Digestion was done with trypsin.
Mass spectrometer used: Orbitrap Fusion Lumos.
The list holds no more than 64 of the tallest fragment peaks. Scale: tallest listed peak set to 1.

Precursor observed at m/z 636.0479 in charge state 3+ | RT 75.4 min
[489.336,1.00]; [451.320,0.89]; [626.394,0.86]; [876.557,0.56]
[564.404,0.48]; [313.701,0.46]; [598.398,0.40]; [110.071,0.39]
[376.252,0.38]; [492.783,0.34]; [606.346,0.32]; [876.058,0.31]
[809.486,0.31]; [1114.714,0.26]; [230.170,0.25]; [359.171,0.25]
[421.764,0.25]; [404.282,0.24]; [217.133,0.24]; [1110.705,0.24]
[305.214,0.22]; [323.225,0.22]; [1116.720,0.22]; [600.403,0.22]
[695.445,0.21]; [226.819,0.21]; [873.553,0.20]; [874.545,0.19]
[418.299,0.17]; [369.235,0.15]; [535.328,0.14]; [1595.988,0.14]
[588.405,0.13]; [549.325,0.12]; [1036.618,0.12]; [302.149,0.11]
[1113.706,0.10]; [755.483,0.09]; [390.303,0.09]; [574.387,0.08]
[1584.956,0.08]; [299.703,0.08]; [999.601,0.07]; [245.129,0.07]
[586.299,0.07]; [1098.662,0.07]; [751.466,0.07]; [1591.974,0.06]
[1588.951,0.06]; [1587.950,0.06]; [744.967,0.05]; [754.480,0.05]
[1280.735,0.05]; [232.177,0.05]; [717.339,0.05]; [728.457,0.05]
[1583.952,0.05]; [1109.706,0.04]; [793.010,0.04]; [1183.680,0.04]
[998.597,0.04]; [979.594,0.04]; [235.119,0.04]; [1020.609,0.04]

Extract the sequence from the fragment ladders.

The precursor ion (m/z 636.0479, charge 3+) has a neutral mass of 1905.122 Da.

y-ion ladder, read starting at the C-terminus, from H2O plus a proton (19.018):
y1 451.320: +432.302 = K(+304.21)
y2 564.404: +113.084 = L/I
y3 695.445: +131.041 = M
y4 809.486: +114.041 = N
y6 979.594: +170.108 = tentatively A + V, or G + L/I, order unknown
y7 1036.618: +57.024 = G
y8 1183.680: +147.062 = F
y9 1280.735: +97.055 = P
Whole peptide (MH+) minus the last y ion: 625.39 = a gap, left open

The b-ion series, read from the N-terminus, with a start of 1.007 (one proton):
b1 376.252: +375.245 = A with the terminal +304.21
b2 489.336: +113.084 = L/I
b3 626.394: +137.058 = H

Together the steps give (tmtpro)-ALHPFG<gap 170.108>NMLK(tmtpro), with each open stretch written as its mass. Each L may be isoleucine.

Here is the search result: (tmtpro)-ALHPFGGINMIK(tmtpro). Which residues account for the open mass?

- GI: calculated 170.106, observed 170.108
Calculated mass 1905.116 Da; observed 1905.122 Da.

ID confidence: 0.99
Assignments:
m/z 451.320: y1
m/z 564.404: y2
m/z 695.445: y3
m/z 809.486: y4
m/z 979.594: y6
m/z 1036.618: y7
m/z 1183.680: y8
m/z 1280.735: y9
m/z 376.252: b1
m/z 489.336: b2
m/z 626.394: b3
m/z 313.701: b3(2+)
m/z 492.783: b7(2+)
m/z 549.325: b8(2+)
m/z 606.346: b9(2+)
m/z 598.398: a3
m/z 217.133: int PF-CO
m/z 235.119: int HP
m/z 245.129: int PF
m/z 302.149: int PFG
m/z 359.171: int PFGG
m/z 586.299: int PFGGIN
m/z 110.071: immonium H
m/z 305.214: tag ion